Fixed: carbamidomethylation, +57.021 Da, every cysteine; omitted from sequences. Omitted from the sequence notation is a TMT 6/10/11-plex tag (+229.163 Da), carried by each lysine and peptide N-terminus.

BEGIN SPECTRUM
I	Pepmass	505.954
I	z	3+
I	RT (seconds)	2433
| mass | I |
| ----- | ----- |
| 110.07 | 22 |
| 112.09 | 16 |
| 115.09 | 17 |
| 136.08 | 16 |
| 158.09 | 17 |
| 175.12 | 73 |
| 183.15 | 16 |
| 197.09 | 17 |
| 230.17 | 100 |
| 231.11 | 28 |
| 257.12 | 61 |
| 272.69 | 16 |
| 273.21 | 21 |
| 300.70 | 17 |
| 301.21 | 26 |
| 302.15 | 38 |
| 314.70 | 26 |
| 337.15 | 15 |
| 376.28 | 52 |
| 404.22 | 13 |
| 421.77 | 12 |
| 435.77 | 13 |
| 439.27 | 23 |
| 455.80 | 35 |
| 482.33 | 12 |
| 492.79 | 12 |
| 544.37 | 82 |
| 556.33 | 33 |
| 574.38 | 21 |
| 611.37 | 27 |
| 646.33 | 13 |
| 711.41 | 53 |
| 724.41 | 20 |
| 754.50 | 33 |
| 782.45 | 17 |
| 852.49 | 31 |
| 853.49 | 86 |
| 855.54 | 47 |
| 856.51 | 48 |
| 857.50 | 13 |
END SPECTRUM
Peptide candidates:
- RLEIENQGTAR | high, 99%
Mods: only the fixed ones
Elemental formula: C60[13C]4H111N20[15N]O21
Monoisotopic mass: 1514.8368 Da
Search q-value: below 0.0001
Organism: Drosophila melanogaster
Measured neutral mass: 1514.840 Da
Order taken from the database: R1-E3, I4-E5, G8-A10
Annotated peaks: 112.09 [Imm-R-NH3] | 158.09 [y1-NH3] | 175.12 [y1] | 230.17 [cleaved tag] | 314.70 [b3^2+] | 404.22 [y4] | 435.77 [b5^2+] | 482.33 [b2-NH3] | 492.79 [b6^2+] | 611.37 [b3-NH3] | 646.33 [y6] | 853.49 [b5-NH3]

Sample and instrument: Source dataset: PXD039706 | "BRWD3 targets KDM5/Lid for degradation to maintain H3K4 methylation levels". Organism of origin: Drosophila melanogaster. Experimental condition: material: embryos; time: 18-24 h after egg laying; extract: anti-HA immunoprecipitation; mixed conditions: BRWD3-HA IP and Oregon-R control IP, 3 replicates each. Proteins were digested with trypsin. Fragmentation was carried out by HCD, with Orbitrap Fusion as the instrument.